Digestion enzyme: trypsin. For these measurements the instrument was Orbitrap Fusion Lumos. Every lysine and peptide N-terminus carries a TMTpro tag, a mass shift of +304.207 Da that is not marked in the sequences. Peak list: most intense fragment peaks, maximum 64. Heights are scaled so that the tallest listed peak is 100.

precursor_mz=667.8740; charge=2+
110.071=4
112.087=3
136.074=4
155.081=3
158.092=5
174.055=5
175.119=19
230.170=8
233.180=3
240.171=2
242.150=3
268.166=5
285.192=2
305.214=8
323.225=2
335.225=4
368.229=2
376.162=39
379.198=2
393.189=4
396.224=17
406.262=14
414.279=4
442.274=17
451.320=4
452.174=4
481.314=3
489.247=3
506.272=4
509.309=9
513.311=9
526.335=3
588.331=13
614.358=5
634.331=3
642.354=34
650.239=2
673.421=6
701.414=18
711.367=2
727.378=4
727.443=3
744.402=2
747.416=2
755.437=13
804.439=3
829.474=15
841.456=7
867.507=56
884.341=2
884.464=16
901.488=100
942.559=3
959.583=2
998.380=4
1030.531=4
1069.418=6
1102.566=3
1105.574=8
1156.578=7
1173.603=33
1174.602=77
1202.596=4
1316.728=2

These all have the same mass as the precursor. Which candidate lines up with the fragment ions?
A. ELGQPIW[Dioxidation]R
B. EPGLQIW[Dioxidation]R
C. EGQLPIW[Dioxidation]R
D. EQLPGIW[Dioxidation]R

Answer B: EPGLQIW[Dioxidation]R. Matched ions (b and y): 6 for A, 11 for B, 6 for C and 6 for D.

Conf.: 0.90
Annotation: y1 175.119, y2 393.189, y3 506.272, y4 634.331, y5 747.416, y6 804.439, y7 901.488, b3 588.331, b4 701.414, b5 829.474, b6 942.559, y1-NH3 158.092, y2-NH3 376.162, y3-NH3 489.247, y7-NH3 884.464, a1 406.262, a4 673.421, int(PGL) 268.166, int(PGLQ) 396.224, int(PGLQI) 509.309, int(PGLQIW[Dioxidation]) 727.378, Imm-R-NH3 112.087, whole tag 305.214